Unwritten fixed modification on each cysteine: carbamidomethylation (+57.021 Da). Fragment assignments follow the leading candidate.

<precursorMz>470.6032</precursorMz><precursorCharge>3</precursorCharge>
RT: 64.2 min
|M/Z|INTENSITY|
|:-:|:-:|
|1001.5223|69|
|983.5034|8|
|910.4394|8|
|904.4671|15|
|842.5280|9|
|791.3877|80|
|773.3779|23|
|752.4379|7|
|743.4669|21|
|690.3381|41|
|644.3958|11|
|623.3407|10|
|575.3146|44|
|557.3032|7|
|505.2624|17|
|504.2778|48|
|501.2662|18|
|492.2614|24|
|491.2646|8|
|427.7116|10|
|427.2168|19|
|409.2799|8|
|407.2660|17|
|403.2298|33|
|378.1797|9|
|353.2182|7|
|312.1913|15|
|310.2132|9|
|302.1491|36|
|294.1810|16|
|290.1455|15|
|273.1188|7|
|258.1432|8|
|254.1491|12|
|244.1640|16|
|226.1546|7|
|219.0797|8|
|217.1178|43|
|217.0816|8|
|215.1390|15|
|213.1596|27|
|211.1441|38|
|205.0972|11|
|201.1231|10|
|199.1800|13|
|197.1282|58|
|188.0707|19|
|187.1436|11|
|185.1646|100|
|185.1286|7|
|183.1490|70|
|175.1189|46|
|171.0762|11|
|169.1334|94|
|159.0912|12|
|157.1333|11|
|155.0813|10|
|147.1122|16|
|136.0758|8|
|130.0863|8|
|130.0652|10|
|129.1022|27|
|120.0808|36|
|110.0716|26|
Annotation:
  185.1646 a2
  169.1334 int VP-CO
  791.3877 y7
  183.1490 int PI-CO
  1001.5223 y9
  197.1282 int VP
  504.2778 y4
  175.1189 y1
  575.3146 y5
  690.3381 y6
  211.1441 int PI
  403.2298 y3
  213.1596 b2
  492.2614 y9-H2O 2+
  773.3779 y7-H2O
  427.2168 int PITN(deam)
  501.2662 y9 2+
  407.2660 int PVPI
  294.1810 int PVP
  904.4671 y8
  290.1455 y2
  215.1390 int IT
  312.1913 int PIT
  187.1436 int IT-CO
  623.3407 int PVPITN(deam)
  310.2132 b3
  409.2799 b4
  217.0816 int TN(deam)
  557.3032 y5-H2O
  273.1188 y2-NH3
Best candidate: LVPVPITN(deam)ATLDR (confidence 0.99)
PTMs: deamidation on N8
Chemical formula: C63H108N16O20
Calculated mass: 1408.7926 Da
Error: -3.4 ppm
Neutral mass: 1408.788 Da

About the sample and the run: The sample originates from Homo sapiens. The peptide ions were fragmented by HCD.